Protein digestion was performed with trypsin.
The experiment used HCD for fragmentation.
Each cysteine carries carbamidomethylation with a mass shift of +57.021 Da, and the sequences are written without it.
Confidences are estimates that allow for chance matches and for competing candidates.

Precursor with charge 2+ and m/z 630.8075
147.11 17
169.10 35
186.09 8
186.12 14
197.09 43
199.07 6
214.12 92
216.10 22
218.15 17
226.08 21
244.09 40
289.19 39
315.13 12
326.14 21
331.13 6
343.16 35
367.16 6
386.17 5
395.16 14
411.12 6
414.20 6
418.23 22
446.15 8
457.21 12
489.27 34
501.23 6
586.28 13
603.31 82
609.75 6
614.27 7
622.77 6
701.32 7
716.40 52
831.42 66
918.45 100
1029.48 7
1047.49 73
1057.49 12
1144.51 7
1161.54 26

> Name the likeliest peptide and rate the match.
VNESDINAEAAK
Posterior probability: 0.99

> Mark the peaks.
y1 (147.11) | y2 (218.15) | y3 (289.19) | y4 (418.23) | y5 (489.27) | y6 (603.31) | y7 (716.40) | y8 (831.42) | y9 (918.45) | y10 (1047.49) | y11 (1161.54) | b2 (214.12) | b3 (343.16) | y6-NH3 (586.28) | y10-H2O (1029.48) | y11-NH3 (1144.51) | b2-NH3 (197.09) | b3-NH3 (326.14) | a2 (186.12) | int(NA) (186.09) | int(NE-CO) (216.10) | int(NE-H2O) (226.08) | int(NE) (244.09) | int(NAE) (315.13) | int(NES) (331.13) | int(NAEA) (386.17) | int(DINA) (414.20) | int(NESD) (446.15)

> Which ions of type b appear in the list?
b2 and b3.

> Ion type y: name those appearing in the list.
y1, y2, y3, y4, y5, y6, y7, y8, y9, y10 and y11.